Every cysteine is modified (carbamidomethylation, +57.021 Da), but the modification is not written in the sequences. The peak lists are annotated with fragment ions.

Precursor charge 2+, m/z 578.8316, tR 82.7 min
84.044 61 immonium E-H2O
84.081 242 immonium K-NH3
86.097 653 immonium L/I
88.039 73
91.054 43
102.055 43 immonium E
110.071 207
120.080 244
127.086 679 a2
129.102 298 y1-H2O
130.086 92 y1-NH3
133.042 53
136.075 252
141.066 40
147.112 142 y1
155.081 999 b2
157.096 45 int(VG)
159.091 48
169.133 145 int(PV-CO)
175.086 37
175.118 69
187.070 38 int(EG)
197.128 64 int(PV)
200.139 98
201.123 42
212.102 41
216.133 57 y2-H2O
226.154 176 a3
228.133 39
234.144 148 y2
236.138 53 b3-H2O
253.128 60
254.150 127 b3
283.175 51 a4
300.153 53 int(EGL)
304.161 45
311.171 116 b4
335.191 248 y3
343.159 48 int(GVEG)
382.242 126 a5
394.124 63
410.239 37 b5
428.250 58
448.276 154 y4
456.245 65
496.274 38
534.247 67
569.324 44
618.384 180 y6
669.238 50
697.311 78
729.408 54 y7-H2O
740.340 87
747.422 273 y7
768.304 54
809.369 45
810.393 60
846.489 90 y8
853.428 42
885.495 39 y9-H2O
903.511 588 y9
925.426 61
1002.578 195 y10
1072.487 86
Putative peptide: GPVGVEGLLTSK
Posterior probability: 99%
Chemical formula: C51H89N13O17
Monoisotopic mass: 1155.6499 Da
Share of listed intensity explained: 73%
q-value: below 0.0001
Residues whose order the peaks leave open: G1-P2, G7-L8

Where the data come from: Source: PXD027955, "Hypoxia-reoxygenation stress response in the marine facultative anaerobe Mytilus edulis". Organism: Mytilus edulis. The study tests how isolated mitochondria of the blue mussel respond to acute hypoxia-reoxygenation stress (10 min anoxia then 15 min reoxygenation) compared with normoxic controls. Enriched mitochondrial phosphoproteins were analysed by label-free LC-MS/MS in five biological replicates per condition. Conditions of this sample: material: digestive gland mitochondria; extract: phosphoprotein enrichment; treatment: normoxic control. The digesting enzyme was trypsin. Spectrometer: Q Exactive.